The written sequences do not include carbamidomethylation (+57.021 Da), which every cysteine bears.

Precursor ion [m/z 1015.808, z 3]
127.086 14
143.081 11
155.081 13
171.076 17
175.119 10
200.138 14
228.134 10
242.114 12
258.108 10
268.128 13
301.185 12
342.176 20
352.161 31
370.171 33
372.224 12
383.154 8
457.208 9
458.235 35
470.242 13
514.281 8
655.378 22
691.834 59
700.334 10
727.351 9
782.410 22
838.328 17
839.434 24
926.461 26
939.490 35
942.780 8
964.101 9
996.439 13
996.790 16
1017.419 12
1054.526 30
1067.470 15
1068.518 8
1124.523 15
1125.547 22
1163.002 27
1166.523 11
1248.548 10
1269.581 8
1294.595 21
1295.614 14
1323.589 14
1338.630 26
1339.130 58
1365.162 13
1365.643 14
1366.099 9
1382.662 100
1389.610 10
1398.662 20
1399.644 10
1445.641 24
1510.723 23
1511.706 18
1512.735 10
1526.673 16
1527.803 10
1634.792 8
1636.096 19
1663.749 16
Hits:
#1 GPSGAP(ox)GPDGNKGEAGAVGAP(ox)GSAGASGPGGLPGER (prob. 0.30)
#2 anything else (prob. 0.70)
Peak identities:
127.086 14 a(2)
143.081 11 internal P(ox)G-CO
155.081 13 b(2)
171.076 17 internal P(ox)G
175.119 10 y(1)
200.138 14 n/a
228.134 10 internal GAV
242.114 12 b(3)
258.108 10 internal GEA
268.128 13 internal P(ox)GP
301.185 12 n/a
342.176 20 a(5)
352.161 31 b(5)-H2O
370.171 33 b(5)
372.224 12 n/a
383.154 8 internal P(ox)GPD
457.208 9 n/a
458.235 35 y(4)
470.242 13 n/a
514.281 8 n/a
655.378 22 n/a
691.834 59 y(16)^2+
700.334 10 n/a
727.351 9 y(17)^2+
782.410 22 y(8)
838.328 17 n/a
839.434 24 y(9)
926.461 26 y(10)
939.490 35 n/a
942.780 8 n/a
964.101 9 n/a
996.439 13 b(24)^2+
996.790 16 n/a
1017.419 12 n/a
1054.526 30 y(12)
1067.470 15 n/a
1068.518 8 n/a
1124.523 15 n/a
1125.547 22 y(13)
1163.002 27 n/a
1166.523 11 n/a
1248.548 10 n/a
1269.581 8 n/a
1294.595 21 b(32)^2+
1295.614 14 n/a
1323.589 14 n/a
1338.630 26 y(31)^2+
1339.130 58 y(31)^2+ isotope
1365.162 13 y(32)-H2O^2+
1365.643 14 y(16)-NH3
1366.099 9 n/a
1382.662 100 y(16)
1389.610 10 n/a
1398.662 20 n/a
1399.644 10 n/a
1445.641 24 n/a
1510.723 23 y(18)
1511.706 18 n/a
1512.735 10 n/a
1526.673 16 n/a
1527.803 10 n/a
1634.792 8 n/a
1636.096 19 n/a
1663.749 16 b(20)

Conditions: Protease used: trypsin. The instrument was LTQ Orbitrap Velos.